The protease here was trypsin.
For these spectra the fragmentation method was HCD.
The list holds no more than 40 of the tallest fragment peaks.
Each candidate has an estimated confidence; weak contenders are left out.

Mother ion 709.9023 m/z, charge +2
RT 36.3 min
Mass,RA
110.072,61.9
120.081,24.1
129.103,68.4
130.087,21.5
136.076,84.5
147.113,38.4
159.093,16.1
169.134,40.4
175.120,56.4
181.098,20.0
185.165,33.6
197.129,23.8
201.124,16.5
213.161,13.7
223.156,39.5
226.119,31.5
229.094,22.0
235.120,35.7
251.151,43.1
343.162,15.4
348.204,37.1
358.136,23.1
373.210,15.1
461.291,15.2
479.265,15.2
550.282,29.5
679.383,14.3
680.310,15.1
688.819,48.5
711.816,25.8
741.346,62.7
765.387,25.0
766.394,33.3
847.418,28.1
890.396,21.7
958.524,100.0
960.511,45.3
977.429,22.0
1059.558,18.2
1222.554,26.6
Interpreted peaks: 147.113 y1 +K | 958.524 y10 | 348.204 b3 +LPH | 461.291 b4 +L | 129.103 y1-H2O | 130.087 y1-NH3 | 201.124 y2-NH3 | 343.162 internal PGTS | 110.072 H immonium
Possible peptides:
1) LPHLPGTSIEGVAK - 60%
Precursor neutral mass: 1417.790 Da